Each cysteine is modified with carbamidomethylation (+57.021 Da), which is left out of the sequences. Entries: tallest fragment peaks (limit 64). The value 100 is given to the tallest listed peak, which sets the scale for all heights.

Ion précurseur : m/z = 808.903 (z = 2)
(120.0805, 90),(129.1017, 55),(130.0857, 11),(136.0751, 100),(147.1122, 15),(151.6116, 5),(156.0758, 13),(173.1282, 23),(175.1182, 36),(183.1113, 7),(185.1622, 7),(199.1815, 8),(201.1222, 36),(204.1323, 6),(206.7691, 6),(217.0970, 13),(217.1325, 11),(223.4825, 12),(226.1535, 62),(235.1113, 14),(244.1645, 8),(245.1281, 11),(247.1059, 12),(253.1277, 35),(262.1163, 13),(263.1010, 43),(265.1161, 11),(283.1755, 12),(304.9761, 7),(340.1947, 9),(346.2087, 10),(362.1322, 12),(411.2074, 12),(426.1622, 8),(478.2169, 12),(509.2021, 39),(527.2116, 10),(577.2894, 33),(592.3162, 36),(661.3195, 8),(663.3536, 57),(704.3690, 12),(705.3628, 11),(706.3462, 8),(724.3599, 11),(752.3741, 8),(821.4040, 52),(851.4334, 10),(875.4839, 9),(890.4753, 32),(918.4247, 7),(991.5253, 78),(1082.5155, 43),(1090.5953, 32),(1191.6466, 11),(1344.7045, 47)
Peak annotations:
- imm(F), 120.0805
- imm(Y), 136.0751
- y1, 156.0758
- int. TV-28, 173.1282
- int. TV-18, 183.1113
- int. TV, 201.1222
- int. PK, 226.1535
- int. YT-18, 247.1059
- y2, 253.1277
- b2, 263.1010
- int. YT, 265.1161
- int. GPK, 283.1755
- int. GGPK, 340.1947
- b3, 426.1622
- b4-18, 509.2021
- b4, 527.2116
- y6, 592.3162
- y7, 663.3536
- y9, 890.4753
- y10, 991.5253
- b10, 1082.5155
- y11, 1090.5953
- y12, 1191.6466
Potential peptides:
* FDYTVTNLAGGPKPH - almost certain
PTMs: none
Formula: C74H109N19O22
Calculated monoisotopic mass: 1615.7995 Da
Cleavages seen: 10 of 14
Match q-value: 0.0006
Protein match: Lysophosphatidic acid phosphatase type 6 (Acp6, Q8BP40)
Residues: 82-96
Taxon: Mus musculus
Precursor neutral mass: 1615.791 Da

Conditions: Biological source: Mus musculus. Recorded for this sample: material: male germ cells; fraction: fraction 3. Digestion was done with trypsin. Spectra from Q Exactive HF, fragmentation method HCD.